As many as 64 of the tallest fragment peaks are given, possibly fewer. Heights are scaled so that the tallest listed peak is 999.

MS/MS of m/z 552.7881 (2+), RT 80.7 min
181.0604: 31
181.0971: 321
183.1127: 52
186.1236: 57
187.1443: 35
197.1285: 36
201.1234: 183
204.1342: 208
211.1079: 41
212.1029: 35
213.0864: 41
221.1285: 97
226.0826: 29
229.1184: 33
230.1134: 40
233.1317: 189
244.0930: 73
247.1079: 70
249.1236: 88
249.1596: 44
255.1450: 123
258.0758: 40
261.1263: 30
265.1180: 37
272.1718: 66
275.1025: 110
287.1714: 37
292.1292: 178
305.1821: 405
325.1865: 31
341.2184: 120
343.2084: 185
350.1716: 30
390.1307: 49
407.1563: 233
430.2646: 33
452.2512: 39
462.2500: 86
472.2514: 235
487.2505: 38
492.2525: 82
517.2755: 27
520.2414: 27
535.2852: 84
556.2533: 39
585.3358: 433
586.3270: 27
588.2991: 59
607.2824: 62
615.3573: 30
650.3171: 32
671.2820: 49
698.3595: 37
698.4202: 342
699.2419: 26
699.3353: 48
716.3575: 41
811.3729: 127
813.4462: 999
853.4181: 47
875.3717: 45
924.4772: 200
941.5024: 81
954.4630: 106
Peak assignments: 272.1718 y2, 343.2084 y3, 472.2514 y4, 585.3358 y5, 698.4202 y6, 813.4462 y7, 941.5024 y8, 292.1292 b2, 407.1563 b3, 520.2414 b4, 255.1450 y2-NH3, 924.4772 y8-NH3, 462.2500 y8-H2O^2, 275.1025 b2-NH3, 390.1307 b3-NH3, 201.1234 int(DI-CO), 229.1184 int(DI), 244.0930 int(QD)
Best match: YQDIIEAPR
Chance of being right: 0.99
Alternatives: none in contention
Mods: none; Precursor mass error: +0.5 ppm; Intensity explained: 53%; Backbone bonds with an ion: 7 of 8; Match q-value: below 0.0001; Organism: Chlorobaculum tepidum; Order taken from the database: P8-R9
Probably co-isolated: M[+15.9949]LGATLVTHQTGPEGK (3+), giving 204.1342 y2, 261.1263 b2, 487.2505 y5, 588.2991 y6, 716.3575 y7, 853.4181 y8, 954.4630 y9

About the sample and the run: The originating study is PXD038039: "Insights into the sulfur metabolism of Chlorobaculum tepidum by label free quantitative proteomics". Species: Chlorobaculum tepidum TLS. Recorded for this sample: material: whole cell lysate; time: 40 hours post incubation. The enzyme used for digestion was trypsin. The data were collected using HCD fragmentation.